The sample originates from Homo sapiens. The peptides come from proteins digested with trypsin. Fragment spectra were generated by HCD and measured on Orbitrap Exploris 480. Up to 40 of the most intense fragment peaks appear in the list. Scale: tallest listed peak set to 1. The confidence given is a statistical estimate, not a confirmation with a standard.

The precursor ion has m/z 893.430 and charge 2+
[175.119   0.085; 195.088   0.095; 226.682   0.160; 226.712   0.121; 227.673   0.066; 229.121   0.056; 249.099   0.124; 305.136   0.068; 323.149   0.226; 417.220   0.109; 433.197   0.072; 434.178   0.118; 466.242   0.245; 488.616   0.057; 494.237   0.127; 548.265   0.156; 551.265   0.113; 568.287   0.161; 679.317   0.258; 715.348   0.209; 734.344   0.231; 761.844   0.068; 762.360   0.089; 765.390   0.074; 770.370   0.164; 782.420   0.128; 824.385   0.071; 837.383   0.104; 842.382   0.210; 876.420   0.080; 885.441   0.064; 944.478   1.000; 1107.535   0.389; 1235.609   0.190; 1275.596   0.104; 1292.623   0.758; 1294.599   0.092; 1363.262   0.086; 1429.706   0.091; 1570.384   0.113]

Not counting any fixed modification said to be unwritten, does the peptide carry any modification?
None.

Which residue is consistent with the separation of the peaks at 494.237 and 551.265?
Delta = 57.028; match: glycine (G) (residue mass 57.021).

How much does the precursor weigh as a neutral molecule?
1784.845 Da [(m/z − 1.00728) × 2].

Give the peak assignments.
175.119 = y1 +R; 417.220 = y3 +NQ; 548.265 = y4 +M; 734.344 = y5 +W; 944.478 = y7 +PI; 1107.535 = y8 +Y; 1235.609 = y9 +Q; 1292.623 = y10 +G; 1429.706 = y11 +H; 715.348 = y11++; 229.121 = b2 +LD; 494.237 = b4 +QH; 551.265 = b5 +G; 679.317 = b6 +Q; 842.382 = b7 +Y; 1275.596 = y10-NH3; 824.385 = b7-H2O; 466.242 = a4; 195.088 = int. HG; 323.149 = int. QHG; 770.370 = int. PIWMNQ

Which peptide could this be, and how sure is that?
1. LDQHGQYPIWMNQR 99%

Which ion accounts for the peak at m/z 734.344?
The signal at m/z 734.344 is annotated y5: the last 5 residues (WMNQR), charge 1+.

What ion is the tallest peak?
At m/z 944.478 the ion is y7, which denotes the last 7 residues (PIWMNQR), charge 1+.

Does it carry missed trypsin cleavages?
It has none.